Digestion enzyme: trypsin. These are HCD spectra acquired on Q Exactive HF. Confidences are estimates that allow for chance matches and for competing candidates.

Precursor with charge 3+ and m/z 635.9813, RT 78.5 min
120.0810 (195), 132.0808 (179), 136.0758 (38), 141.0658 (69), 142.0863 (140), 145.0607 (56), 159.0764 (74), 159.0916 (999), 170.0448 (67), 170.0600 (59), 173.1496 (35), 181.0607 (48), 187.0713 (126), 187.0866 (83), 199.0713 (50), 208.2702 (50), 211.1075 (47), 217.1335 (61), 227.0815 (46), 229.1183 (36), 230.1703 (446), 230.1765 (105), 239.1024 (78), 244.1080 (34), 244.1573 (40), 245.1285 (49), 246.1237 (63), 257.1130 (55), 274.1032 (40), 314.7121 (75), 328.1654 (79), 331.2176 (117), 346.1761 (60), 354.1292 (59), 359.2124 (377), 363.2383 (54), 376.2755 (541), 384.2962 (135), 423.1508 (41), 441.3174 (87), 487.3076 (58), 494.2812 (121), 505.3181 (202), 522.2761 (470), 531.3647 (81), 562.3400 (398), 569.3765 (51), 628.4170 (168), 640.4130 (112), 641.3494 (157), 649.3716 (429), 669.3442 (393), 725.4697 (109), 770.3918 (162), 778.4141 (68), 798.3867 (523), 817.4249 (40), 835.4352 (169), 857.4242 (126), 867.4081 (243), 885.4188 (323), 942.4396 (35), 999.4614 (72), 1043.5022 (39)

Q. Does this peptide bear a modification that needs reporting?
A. Yes, this peptide has a TMT 6/10/11-plex tag on the N-terminus and a TMT 6/10/11-plex tag on K12.

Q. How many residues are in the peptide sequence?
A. 12 residues.

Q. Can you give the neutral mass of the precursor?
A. First m/z − 1.00728, then × 3: 1904.922 Da.

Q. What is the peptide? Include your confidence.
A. [TMT6plex]-EYFESWGESGEK[TMT6plex], probability 0.99

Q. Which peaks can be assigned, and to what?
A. y1 376.2755 | y2 505.3181 | y3 562.3400 | y4 649.3716 | y5 778.4141 | y6 835.4352 | b1 359.2124 | b2 522.2761 | b3 669.3442 | b4 798.3867 | b5 885.4188 | y2-H2O 487.3076 | y2-H2O^2 244.1573 | y6-H2O 817.4249 | b5-H2O 867.4081 | a1 331.2176 | a2 494.2812 | a3 641.3494 | a4 770.3918 | a5 857.4242 | int(SG) 145.0607 | int(GE-CO) 159.0764 | int(GE) 187.0713 | int(WG) 244.1080 | int(GES) 274.1032 | immonium F 120.0810 | immonium Y 136.0758 | immonium W 159.0916 | intact tag 230.1703

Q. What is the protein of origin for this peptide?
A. Lanosterol 14-alpha demethylase (CYP51A1, Q16850), residues 187 to 198.

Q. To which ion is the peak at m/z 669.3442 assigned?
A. m/z 669.3442 = b3; the first 3 residues (EYF), charge 1+.

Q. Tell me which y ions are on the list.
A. y1, y2, y3, y4, y5 and y6.

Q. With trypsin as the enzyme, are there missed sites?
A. Count: 0.